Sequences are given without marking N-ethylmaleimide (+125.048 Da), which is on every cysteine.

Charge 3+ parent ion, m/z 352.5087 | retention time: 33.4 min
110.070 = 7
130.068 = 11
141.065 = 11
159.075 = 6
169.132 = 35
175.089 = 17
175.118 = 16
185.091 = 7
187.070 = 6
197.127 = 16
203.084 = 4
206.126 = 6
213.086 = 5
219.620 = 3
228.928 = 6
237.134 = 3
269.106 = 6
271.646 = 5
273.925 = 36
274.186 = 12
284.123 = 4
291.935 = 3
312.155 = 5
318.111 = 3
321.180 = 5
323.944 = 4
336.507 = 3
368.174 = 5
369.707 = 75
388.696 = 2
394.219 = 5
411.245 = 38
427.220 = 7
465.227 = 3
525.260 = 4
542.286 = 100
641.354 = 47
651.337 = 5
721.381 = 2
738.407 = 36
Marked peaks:
175.118  y1
274.186  y2
411.245  y3
206.126  y3++
542.286  y4
271.646  y4++
641.354  y5
321.180  y5++
738.407  y6
369.707  y6++
427.220  y7++
203.084  b2
318.111  b3
394.219  y3-NH3
525.260  y4-NH3
721.381  y6-NH3
175.089  a2
159.075  int(AD-CO)
169.132  int(PV-CO)
185.091  int(DP-CO)
187.070  int(AD)
197.127  int(PV)
213.086  int(DP)
237.134  int(HV)
269.106  int(MH)
284.123  int(ADP)
312.155  int(DPV)
368.174  int(VMH)
465.227  int(PVMH)
110.070  imm(H)
First choice: MADPVMHVR
Estimated probability: 99%
Modifications: none
Molecular formula: C44H74N14O12S2
Bond coverage: 7 of 8
Observed mass: 1054.504 Da
Cleavage: one end was not made by the enzyme

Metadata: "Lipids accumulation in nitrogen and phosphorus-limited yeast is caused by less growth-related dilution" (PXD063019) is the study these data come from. The study covers Yarrowia lipolytica and Rhodotorula toruloides. Sample conditions: strain: IFO0880; material: cells; method: label-free data-dependent acquisition, Orbitrap Fusion Lumos. The proteins were cleaved with trypsin. The fragments were produced by HCD.